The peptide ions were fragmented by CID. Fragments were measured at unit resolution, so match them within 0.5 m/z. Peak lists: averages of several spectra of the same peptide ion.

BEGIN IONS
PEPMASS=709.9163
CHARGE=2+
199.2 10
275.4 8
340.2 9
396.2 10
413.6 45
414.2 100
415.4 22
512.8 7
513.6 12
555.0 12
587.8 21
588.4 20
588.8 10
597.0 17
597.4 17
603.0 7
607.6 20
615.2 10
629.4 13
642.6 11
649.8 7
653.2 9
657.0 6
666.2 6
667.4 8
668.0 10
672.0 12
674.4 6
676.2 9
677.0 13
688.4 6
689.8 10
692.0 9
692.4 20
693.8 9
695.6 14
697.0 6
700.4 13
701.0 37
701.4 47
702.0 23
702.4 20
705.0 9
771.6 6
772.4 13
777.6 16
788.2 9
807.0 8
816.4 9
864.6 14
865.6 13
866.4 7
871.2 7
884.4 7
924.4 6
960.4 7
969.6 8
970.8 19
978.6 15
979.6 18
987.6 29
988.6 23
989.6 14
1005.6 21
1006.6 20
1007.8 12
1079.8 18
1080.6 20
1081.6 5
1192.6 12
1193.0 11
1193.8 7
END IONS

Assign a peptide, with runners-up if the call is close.
1) LILTNSYTVPGLK - 99%

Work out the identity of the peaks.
{"a2": 199.2, "b3": 340.2, "y4": 414.2, "y4 isotope": 415.4, "y5": 513.6, "y11++": 597.0, "b6": 642.6, "precursor-H2O++": 701.4, "y7": 777.6, "y8": 864.6, "y9-H2O": 960.4, "y9": 978.6, "b9-H2O": 987.6, "b9": 1005.6, "y10": 1079.8, "y11": 1192.6}